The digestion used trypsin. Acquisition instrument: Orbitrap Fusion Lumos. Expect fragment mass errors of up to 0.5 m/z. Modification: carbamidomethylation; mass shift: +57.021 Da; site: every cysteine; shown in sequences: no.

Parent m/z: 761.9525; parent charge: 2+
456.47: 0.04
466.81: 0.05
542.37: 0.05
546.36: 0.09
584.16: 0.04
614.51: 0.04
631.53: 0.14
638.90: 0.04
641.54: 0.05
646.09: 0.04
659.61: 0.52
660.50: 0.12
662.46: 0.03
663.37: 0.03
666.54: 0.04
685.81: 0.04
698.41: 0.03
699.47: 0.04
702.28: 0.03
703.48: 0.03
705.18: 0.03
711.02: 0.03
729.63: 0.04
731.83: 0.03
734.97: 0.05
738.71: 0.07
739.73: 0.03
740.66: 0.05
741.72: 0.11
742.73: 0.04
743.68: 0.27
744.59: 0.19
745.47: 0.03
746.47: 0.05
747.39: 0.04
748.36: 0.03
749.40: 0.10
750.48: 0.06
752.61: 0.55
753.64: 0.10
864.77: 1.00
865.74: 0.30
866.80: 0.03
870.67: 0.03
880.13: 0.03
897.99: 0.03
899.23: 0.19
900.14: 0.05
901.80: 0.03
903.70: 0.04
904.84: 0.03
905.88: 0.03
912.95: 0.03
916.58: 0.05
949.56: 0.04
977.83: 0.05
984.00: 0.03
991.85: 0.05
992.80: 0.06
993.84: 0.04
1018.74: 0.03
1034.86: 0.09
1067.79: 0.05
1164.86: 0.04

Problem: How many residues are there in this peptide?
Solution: Residues: 14.

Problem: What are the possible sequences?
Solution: FVELGIPTPLPALR
Conf.: 0.98
Could also be: none found

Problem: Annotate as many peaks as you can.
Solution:
y(4) 456.47
b(5) 546.36
a(6) 631.53
b(6)-H2O 641.54
b(6) 659.61
b(6) isotope 660.50
y(6) 666.54
p-H2O++ 752.61
y(8) 864.77
y(8) isotope 865.74
y(9) 977.83
y(10) 1034.86
b(10) 1067.79
b(11) 1164.86

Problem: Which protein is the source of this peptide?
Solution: Flavodoxin-like domain-containing protein (SELMODRAFT_448354, D8T6P8), residues 408 to 421; the same sequence is also encoded elsewhere (other genes: 1).

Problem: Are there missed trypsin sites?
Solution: Missed cleavages: none.

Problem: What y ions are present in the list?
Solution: y4, y6, y8, y9 and y10.